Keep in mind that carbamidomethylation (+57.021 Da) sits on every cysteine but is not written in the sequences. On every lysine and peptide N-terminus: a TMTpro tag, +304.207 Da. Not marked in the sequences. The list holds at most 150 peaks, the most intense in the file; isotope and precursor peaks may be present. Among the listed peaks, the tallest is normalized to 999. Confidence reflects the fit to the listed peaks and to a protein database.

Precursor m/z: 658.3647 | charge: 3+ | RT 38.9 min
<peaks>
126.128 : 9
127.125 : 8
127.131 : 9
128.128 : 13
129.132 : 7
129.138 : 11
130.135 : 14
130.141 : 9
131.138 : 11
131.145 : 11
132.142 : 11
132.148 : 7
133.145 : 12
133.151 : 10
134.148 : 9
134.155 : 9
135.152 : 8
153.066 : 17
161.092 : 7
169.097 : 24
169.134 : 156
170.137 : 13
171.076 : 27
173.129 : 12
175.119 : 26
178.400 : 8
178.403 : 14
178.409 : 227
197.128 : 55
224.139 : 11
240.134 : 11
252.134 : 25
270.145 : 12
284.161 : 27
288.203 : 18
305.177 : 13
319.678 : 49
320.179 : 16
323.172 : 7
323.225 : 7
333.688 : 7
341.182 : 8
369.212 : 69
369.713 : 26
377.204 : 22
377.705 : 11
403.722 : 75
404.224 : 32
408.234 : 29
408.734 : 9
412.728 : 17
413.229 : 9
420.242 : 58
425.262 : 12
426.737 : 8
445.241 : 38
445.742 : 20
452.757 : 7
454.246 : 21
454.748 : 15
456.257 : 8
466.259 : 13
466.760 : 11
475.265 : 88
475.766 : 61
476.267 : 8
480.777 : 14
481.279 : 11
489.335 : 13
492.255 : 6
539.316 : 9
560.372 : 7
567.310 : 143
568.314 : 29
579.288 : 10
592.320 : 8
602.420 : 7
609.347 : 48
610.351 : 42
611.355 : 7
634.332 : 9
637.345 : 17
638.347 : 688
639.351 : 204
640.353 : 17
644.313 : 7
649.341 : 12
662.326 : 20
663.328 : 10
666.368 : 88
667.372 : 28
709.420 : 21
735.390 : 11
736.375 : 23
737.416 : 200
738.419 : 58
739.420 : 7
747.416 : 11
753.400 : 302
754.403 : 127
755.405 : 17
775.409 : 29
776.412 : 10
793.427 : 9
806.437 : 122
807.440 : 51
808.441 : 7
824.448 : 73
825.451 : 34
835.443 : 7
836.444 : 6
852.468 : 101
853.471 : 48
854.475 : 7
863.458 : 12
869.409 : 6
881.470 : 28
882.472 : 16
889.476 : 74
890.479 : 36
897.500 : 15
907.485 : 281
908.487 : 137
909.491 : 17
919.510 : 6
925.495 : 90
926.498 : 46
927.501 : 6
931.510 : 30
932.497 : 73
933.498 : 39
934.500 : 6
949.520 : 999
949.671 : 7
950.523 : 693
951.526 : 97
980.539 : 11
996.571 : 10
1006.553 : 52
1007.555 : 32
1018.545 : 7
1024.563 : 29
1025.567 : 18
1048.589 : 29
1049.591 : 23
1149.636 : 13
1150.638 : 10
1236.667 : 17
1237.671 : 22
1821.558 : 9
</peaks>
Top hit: DFAVSTVPVSGPSHLR
Confidence: very strong, 99%
Modifications: only the fixed ones | Elemental formula: C82[13C]7H142N22[15N]2O26 | Theoretical neutral mass: 1972.0703 Da | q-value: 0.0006 | Protein: Putative hydrolase DDAH2 (DDAH2, O95865) | Protein's organism: Homo sapiens | Neutral mass: 1972.072 Da
Identified fragments: 126.128 (reporter ion), 127.125 (reporter ion), 127.131 (reporter ion), 128.128 (reporter ion), 129.132 (reporter ion), 129.138 (reporter ion), 130.135 (reporter ion), 130.141 (reporter ion), 131.138 (reporter ion), 131.145 (reporter ion), 132.142 (reporter ion), 132.148 (reporter ion), 133.145 (reporter ion), 133.151 (reporter ion), 134.148 (reporter ion), 134.155 (reporter ion), 135.152 (reporter ion), 169.134 (internal-VP-CO), 170.137 (internal-VP-CO iso1), 175.119 (y1), 197.128 (internal-VP), 284.161 (internal-PVS), 288.203 (y2), 305.177 (y5++), 333.688 (y6++), 341.182 (internal-PVSG), 377.204 (y7++), 377.705 (y7++ iso1), 408.234 (y3-NH3), 420.242 (b1), 425.262 (y3), 426.737 (y8++), 466.259 (y9-H2O++), 466.760 (y9-H2O++ iso1), 475.265 (y9++), 475.766 (y9++ iso1), 476.267 (y9++ iso2), 539.316 (a2), 567.310 (b2), 568.314 (b2 iso1), 592.320 (y5-NH3), 609.347 (y5), 638.347 (b3), 639.351 (b3 iso1), 640.353 (b3 iso2), 649.341 (y6-NH3), 666.368 (y6), 667.372 (y6 iso1), 709.420 (a4), 735.390 (y7-H2O), 736.375 (y7-NH3), 737.416 (b4), 738.419 (b4 iso1), 739.420 (b4 iso2), 753.400 (y7), 754.403 (y7 iso1), 755.405 (y7 iso2), 806.437 (b5-H2O), 807.440 (b5-H2O iso1), 808.441 (b5-H2O iso2), 824.448 (b5), 825.451 (b5 iso1), 835.443 (y8-NH3), 836.444 (y8-NH3 iso1), 852.468 (y8), 853.471 (y8 iso1), 854.475 (y8 iso2), 897.500 (a6), 907.485 (b6-H2O), 908.487 (b6-H2O iso1), 909.491 (b6-H2O iso2), 925.495 (b6), 926.498 (b6 iso1), 927.501 (b6 iso2), 931.510 (y9-H2O), 932.497 (y9-NH3), 933.498 (y9-NH3 iso1), 934.500 (y9-NH3 iso2), 949.520 (y9), 950.523 (y9 iso1), 951.526 (y9 iso2), 996.571 (a7), 1006.553 (b7-H2O), 1007.555 (b7-H2O iso1), 1024.563 (b7), 1025.567 (b7 iso1), 1048.589 (y10), 1049.591 (y10 iso1), 1149.636 (y11), 1150.638 (y11 iso1), 1236.667 (y12), 1237.671 (y12 iso1)

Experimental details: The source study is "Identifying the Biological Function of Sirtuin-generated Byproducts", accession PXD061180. Sample from Homo sapiens. HCT116 NP-40 lysates treated 30 min with 1 mM metabolite or water, heated 48-58 °C, soluble fraction pooled, SP3 trypsin/LysC digestion, TMTpro labelling, basic RP fractionation (12 fractions), nanoLC-MS/MS on Orbitrap Fusion Lumos, HCD MS2. Sample conditions: strain: HCT116; material: cell lysate; extract: soluble fraction after 48-58 °C heat gradient; multiplexed treatments: water control, O-acetyl-ADP-ribose, ADP-ribose, nicotinamide, NAD, AMP (1 mM each). The enzyme used for digestion was trypsin. Fragmentation: HCD; instrument: Orbitrap Fusion Lumos.